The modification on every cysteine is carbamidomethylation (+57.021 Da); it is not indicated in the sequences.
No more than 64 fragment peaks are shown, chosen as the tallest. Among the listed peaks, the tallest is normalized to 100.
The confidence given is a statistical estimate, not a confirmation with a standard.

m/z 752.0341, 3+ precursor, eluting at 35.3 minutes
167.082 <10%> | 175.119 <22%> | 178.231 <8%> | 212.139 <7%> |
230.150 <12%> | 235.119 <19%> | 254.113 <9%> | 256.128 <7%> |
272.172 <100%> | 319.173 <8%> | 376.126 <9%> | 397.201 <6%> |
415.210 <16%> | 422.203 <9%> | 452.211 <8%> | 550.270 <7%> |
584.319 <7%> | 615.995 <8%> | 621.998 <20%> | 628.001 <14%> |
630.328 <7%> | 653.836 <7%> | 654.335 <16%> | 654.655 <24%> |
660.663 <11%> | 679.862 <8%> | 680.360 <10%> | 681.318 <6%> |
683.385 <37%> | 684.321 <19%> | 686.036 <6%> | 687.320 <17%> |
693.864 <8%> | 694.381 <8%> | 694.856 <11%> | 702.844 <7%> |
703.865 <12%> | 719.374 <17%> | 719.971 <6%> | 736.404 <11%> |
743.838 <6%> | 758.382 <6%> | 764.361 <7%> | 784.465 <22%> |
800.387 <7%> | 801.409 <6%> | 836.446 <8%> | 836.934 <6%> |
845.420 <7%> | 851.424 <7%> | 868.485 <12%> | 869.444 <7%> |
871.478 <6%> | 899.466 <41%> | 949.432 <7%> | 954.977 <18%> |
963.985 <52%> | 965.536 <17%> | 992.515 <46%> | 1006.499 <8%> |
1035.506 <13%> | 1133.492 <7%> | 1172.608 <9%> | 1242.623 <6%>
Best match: TKEGS(ph)AELVPRPAPSSAGTYR
Posterior probability: 0.90
Mods: phosphorylation on S5
Elemental formula: C93H153N28O35P
Monoisotopic mass: 2253.0791 Da
Precursor mass error: +0.6 ppm
Intensity explained: 25%
Backbone bonds with an ion: 7 of 20
Observed mass: 2253.080 Da
Ions assigned: {"y1": 175.12, "y10": 1006.50, "y12^2": 630.33, "y13^2": 679.86, "y14^2": 736.40, "y16^2": 836.45, "b2": 230.15, "y3-17": 422.20, "y12-17": 1242.62, "y18-98^2": 899.47, "y19-98^2": 963.99, "b2-18": 212.14, "precursor-98^3": 719.37, "APS internal": 256.13, "y13^2+i": 680.36}

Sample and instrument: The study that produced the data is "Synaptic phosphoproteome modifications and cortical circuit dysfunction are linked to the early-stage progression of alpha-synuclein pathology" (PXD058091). This one is from Mus musculus. The sample was digested using trypsin. MS2 spectra: HCD, acquired on Orbitrap Fusion Lumos.